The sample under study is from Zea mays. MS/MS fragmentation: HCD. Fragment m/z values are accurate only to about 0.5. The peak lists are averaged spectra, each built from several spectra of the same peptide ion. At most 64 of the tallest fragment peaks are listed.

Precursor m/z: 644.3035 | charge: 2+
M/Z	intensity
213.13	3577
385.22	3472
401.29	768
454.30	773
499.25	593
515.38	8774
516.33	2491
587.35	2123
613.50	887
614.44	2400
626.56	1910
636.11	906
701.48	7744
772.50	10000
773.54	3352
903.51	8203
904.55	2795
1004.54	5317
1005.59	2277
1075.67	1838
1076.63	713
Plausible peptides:
1. DPATMASVPADGR: 99%
Mods: none | Intensity explained: 90% | Cleavages seen: 7 of 12
Ions assigned: b2 at 213.13 | b4 at 385.22 | y4-NH3 at 401.29 | b5-NH3 at 499.25 | y5 at 515.38 | b5 at 516.33 | b6 at 587.35 | y6 at 614.44 | precursor-NH3++ at 636.11 | y7 at 701.48 | y8 at 772.50 | y9 at 903.51 | y9 M+1 at 904.55 | y10 at 1004.54 | y10 M+1 at 1005.59 | y11 at 1075.67 | y11 M+1 at 1076.63